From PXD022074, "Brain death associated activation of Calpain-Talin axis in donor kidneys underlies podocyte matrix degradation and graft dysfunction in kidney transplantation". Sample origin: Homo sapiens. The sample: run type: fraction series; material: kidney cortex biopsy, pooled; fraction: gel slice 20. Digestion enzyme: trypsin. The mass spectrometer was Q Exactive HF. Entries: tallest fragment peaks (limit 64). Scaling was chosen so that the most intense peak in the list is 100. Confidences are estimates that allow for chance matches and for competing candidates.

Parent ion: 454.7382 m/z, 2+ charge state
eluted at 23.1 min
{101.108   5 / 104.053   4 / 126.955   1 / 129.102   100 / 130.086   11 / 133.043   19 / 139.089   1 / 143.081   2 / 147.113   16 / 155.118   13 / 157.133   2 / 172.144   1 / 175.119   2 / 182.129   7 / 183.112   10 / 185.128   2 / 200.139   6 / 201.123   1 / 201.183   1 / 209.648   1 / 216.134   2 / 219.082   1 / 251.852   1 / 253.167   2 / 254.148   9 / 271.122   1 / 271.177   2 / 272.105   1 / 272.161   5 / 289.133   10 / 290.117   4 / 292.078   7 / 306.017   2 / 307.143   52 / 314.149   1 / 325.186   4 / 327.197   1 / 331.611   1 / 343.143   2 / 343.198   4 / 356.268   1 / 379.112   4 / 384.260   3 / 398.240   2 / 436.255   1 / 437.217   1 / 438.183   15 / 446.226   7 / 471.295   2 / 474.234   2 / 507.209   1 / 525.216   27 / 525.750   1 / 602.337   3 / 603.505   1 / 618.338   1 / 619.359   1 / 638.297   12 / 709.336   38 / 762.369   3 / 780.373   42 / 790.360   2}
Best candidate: KAALSMC(+57.02)K, probability 0.99
Modifications: carbamidomethylation on C7
Matched intensity: 89%
Measured neutral mass: 907.462 Da
Order not shown by the fragments: none
Ion assignments:
* 101.108 = a(1)
* 104.053 = imm. M
* 129.102 = y(1)-18
* 130.086 = y(1)-17
* 133.043 = imm. C(cam)
* 143.081 = internal AA
* 147.113 = y(1)
* 157.133 = internal AL-28
* 172.144 = a(2)
* 182.129 = b(2)-18
* 183.112 = b(2)-17
* 185.128 = internal AL
* 200.139 = b(2)
* 201.123 = internal LS
* 253.167 = b(3)-18
* 254.148 = b(3)-17
* 271.177 = b(3)
* 272.161 = internal ALS
* 289.133 = y(2)-18
* 290.117 = y(2)-17
* 292.078 = internal MC(+57.02)
* 307.143 = y(2)
* 343.198 = internal AALS
* 379.112 = internal SMC(+57.02)
* 384.260 = b(4)
* 438.183 = y(3)
* 446.226 = p-17^2
* 471.295 = b(5)
* 507.209 = y(4)-18
* 525.216 = y(4)
* 602.337 = b(6)
* 638.297 = y(5)
* 709.336 = y(6)
* 762.369 = b(7)
* 780.373 = y(7)